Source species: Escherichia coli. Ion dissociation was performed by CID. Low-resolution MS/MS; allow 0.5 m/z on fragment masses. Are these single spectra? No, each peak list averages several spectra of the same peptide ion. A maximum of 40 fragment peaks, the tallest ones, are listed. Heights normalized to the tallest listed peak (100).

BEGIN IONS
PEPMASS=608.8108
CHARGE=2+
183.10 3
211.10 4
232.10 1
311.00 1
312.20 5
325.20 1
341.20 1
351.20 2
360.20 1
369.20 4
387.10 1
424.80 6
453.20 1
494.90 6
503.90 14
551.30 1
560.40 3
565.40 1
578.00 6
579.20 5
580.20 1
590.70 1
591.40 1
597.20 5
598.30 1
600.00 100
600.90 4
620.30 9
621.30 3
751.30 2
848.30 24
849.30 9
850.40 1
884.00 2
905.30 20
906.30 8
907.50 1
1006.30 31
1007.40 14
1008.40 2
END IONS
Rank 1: PLTGPMPYQGR - 0.99
Modified residues: none | Chemical formula: C54H85N15O15S | Cleavages seen: 6 of 10 | From protein: Succinate--CoA ligase [ADP-forming] subunit beta (sucC, P0A836) | Taxon: Escherichia coli | Order not shown by the fragments: P5-M6, P7-Q9, G10-R11
Fragment assignments: [(232.10, "y(2)"), (620.30, "y(5)"), (848.30, "y(7)"), (424.80, "y(7)^2"), (905.30, "y(8)"), (1006.30, "y(9)"), (503.90, "y(9)^2"), (560.40, "y(10)^2"), (211.10, "b(2)"), (312.20, "b(3)"), (369.20, "b(4)"), (597.20, "b(6)"), (494.90, "y(9)-H2O^2"), (183.10, "a(2)"), (600.00, "prec-H2O^2"), (598.30, "b(6)+i"), (621.30, "y(5)+i"), (849.30, "y(7)+i"), (906.30, "y(8)+i"), (1007.40, "y(9)+i")]